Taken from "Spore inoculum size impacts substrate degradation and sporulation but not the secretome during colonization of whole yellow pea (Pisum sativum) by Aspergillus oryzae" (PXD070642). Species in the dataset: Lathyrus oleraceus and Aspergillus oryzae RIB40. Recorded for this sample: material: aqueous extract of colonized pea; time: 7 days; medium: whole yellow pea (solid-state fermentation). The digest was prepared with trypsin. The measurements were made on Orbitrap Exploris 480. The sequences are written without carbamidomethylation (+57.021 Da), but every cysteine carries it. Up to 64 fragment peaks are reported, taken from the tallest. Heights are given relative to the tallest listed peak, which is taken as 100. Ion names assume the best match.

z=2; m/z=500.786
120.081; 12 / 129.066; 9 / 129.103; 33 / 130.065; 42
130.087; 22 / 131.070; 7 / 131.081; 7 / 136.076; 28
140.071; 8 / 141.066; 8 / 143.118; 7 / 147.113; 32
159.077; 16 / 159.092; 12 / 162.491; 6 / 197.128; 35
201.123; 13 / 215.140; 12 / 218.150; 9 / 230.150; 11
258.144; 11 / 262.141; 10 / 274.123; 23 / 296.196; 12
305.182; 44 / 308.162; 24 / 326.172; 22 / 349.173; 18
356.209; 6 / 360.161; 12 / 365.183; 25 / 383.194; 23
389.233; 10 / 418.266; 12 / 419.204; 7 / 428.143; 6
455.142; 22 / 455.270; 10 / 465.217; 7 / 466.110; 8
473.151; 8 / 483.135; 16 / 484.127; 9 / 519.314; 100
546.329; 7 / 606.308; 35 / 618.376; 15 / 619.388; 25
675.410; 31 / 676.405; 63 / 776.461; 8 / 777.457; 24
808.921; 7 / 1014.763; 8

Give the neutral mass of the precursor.
With 1.00728 as the proton mass, (m/z − 1.00728) × 2 = 999.557 Da.

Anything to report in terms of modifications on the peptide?
Yes. To be listed: cyclisation to pyroglutamate on the N-terminus.

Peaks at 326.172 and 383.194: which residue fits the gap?
Gap 57.022: glycine (G), residue mass 57.021.

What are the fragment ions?
y1 at 147.113, y2 at 218.150, y3 at 305.182, y4 at 418.266, y5 at 519.314, y7 at 675.410, y8 at 776.461, b3 at 326.172, b4 at 383.194, y1-H2O at 129.103, y1-NH3 at 130.087, y2-NH3 at 201.123, b3-H2O at 308.162, b4-H2O at 365.183, a2 at 197.128, int TG-CO at 131.081, int TG-H2O at 141.066, int TG at 159.077, int IT at 215.140, int TGV at 258.144

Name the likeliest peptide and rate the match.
{"(pyro)-QITGVTLSAK": 0.99}